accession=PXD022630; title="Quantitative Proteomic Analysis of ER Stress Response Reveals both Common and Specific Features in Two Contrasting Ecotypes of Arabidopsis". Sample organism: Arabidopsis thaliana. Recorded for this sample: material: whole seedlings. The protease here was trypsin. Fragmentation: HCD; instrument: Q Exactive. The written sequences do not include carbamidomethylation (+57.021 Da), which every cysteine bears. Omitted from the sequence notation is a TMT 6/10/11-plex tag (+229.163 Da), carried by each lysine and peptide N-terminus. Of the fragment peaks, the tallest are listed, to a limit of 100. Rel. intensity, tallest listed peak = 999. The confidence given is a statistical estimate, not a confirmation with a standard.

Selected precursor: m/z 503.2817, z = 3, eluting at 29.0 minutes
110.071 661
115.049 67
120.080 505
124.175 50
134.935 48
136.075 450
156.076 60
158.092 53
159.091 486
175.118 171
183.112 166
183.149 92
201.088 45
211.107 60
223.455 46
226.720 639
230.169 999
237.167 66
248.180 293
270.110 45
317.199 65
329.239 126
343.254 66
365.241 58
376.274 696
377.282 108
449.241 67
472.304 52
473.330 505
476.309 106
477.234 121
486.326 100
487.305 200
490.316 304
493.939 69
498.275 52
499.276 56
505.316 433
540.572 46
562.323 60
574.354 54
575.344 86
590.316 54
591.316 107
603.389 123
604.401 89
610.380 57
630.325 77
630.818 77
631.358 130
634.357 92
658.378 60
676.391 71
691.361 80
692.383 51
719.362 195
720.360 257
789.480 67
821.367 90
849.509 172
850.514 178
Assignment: SCLEWLNK (prob. 50%); alternatively SCIEWLNK (prob. 50%)
I/L variants: identical fragment masses.
Assignments (top candidate):
mz,ion
230.169,whole tag
376.274,y1
159.091,W immonium
490.316,y2
719.362,b4
603.389,y3
477.234,b2
377.282,y1 13C
604.401,y3 13C
691.361,a4
449.241,a2
789.480,y4
317.199,b1
562.323,a3
590.316,b3
472.304,y2-H2O